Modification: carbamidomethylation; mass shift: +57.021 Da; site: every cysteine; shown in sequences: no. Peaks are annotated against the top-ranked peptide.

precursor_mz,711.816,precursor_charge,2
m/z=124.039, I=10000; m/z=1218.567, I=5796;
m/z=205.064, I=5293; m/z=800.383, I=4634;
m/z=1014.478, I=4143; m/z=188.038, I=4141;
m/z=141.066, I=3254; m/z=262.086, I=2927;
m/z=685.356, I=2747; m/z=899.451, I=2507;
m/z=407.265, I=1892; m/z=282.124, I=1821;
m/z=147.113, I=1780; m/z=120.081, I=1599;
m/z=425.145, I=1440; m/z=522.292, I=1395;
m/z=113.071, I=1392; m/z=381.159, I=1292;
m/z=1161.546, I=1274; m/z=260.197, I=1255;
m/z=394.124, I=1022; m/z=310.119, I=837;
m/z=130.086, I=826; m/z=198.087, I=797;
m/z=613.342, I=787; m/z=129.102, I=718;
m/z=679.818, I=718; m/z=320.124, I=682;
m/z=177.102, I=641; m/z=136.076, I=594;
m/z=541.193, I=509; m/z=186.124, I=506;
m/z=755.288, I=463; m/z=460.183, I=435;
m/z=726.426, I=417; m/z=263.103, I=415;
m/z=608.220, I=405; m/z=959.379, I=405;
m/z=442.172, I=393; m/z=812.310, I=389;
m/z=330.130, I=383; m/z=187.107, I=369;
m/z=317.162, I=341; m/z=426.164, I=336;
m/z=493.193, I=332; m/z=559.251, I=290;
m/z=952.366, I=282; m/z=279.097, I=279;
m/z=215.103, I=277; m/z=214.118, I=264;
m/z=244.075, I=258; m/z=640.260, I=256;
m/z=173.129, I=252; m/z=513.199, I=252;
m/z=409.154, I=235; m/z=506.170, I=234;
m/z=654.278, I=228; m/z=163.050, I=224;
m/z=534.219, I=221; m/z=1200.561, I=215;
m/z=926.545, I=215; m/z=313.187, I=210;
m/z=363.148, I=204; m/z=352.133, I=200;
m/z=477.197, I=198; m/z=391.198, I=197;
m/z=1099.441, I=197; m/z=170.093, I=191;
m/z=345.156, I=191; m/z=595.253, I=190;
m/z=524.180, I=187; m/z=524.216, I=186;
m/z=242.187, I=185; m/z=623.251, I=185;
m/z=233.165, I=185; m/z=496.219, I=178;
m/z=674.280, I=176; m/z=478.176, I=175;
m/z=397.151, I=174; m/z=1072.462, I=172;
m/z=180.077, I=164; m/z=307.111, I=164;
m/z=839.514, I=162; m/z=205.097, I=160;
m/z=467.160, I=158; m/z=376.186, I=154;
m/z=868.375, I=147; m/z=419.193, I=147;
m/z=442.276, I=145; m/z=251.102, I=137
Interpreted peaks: y1 +K 147.113; y2 +L 260.197; y3 +F 407.265; y4 +D 522.292; y5 +Y 685.356; y6 +D 800.383; y7 +V 899.451; y8 +D 1014.478; y9 +F 1161.546; y10 +G 1218.567; b2 +GM(+15.99) 205.064; b3 +G 262.086; b4 +F 409.154; b5 +D 524.180; b6 +V 623.251; y1-H2O 129.102; y1-NH3 130.086; y2-H2O 242.187; y10-H2O 1200.561; b2-CH4SO 141.066; b3-CH4SO 198.087; b3-H2O 244.075; b4-CH4SO 345.156; b5-CH4SO 460.183; b5-H2O 506.170; b6-CH4SO 559.251; b7-CH4SO 674.280; b9-CH4SO 952.366; b10-CH4SO 1099.441; a4 381.159; a6 595.253; precursor-CH4SO^2+ 679.818; internal GF-CO 177.102; internal DV-CO 187.107; internal GF 205.097; internal DV 215.103; internal DY-CO 251.102; internal FD 263.103; internal DY 279.097; internal GFD 320.124; internal DVD 330.130; internal M(+15.99)GF 352.133; internal DFL 376.186; internal DYD 394.124; internal GFDV 419.193; internal YDF 426.164; internal M(+15.99)GFD 467.160; internal FDVD 477.197; internal DVDY 493.193; internal DYDF 541.193; Imm-F 120.081; Imm-Y 136.076
Peptide: GM(+15.99)GFDVDYDFLK (0.99)
Modified residues: oxidation on M2; Formula: C65H91N13O21S; Explained intensity: 66%; Protein's organism: Homo sapiens; Precursor neutral mass: 1421.617 Da

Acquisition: Source species: Homo sapiens. Sample details: extract: depleted plasma, basic reversed-phase peptide fraction; fraction: 1. Precursors were fragmented using HCD.